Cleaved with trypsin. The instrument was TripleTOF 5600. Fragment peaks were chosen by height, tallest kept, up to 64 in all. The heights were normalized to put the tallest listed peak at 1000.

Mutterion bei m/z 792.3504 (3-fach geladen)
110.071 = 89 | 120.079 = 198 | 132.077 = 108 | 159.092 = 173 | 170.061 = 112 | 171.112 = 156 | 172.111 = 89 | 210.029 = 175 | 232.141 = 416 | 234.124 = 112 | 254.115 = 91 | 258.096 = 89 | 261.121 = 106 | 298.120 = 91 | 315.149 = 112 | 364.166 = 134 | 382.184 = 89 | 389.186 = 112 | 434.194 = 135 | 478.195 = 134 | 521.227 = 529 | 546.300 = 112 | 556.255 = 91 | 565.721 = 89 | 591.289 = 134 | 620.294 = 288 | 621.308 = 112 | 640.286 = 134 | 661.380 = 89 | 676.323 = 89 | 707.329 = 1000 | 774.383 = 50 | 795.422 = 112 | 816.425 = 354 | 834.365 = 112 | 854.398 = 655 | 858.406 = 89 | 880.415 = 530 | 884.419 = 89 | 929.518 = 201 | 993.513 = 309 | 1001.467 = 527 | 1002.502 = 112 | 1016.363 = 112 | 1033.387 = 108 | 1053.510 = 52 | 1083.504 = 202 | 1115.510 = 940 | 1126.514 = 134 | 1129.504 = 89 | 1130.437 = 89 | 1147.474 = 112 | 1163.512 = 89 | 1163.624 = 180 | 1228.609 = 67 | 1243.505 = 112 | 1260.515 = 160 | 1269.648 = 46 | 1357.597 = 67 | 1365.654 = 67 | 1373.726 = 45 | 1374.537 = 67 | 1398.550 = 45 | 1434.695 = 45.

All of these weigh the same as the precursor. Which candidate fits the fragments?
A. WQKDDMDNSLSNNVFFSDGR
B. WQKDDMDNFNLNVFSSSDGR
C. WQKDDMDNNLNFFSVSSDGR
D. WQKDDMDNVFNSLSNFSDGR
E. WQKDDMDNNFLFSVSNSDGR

WQKDDMDNNLNFFSVSSDGR, candidate C.

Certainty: very high
Assignments:
707.329,y7
1115.510,y10
854.398,y8
521.227,y5
1001.467,y9
232.141,y2
620.294,y6
120.079,immonium F
159.092,immonium W
1260.515,b10
434.194,y4
315.149,b2
1016.363,b8-NH3
1243.505,b10-NH3
1033.387,b8
261.121,y5++
298.120,b2-NH3
565.721,b9-NH3++
1130.437,b9-NH3
1228.609,y11